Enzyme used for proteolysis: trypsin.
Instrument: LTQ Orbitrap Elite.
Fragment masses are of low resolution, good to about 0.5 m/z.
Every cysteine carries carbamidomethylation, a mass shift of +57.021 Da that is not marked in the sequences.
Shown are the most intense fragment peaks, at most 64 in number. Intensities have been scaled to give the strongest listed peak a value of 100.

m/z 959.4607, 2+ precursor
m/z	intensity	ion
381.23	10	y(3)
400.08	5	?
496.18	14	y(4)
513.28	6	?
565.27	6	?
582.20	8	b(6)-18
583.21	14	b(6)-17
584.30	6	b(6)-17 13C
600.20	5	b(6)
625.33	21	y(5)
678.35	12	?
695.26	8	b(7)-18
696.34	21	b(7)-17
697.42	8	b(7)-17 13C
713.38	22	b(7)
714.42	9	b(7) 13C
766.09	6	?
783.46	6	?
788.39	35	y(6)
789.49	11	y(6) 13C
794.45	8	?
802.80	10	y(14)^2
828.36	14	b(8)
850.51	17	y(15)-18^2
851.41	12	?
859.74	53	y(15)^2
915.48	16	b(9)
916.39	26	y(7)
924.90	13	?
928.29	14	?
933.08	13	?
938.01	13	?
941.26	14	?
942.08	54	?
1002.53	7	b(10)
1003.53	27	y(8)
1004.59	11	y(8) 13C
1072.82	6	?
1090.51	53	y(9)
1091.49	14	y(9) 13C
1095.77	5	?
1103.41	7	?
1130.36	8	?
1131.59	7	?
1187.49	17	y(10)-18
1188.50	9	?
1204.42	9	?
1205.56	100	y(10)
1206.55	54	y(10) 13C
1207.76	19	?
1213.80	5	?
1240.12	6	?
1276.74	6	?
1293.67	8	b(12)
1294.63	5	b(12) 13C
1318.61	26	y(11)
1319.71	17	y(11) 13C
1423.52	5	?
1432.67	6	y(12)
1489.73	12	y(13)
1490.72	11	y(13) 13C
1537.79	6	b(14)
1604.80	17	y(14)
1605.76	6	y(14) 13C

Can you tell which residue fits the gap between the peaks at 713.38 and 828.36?
A gap of 114.98 fits aspartate (D), residue mass 115.03.

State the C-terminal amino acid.
Arginine (R).

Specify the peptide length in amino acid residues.
Number of residues: 17.

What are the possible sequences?
SLLDGNIDSSQYEDSLR(+6)
ID confidence: 0.99

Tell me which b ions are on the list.
b6, b7, b8, b9, b10, b12 and b14.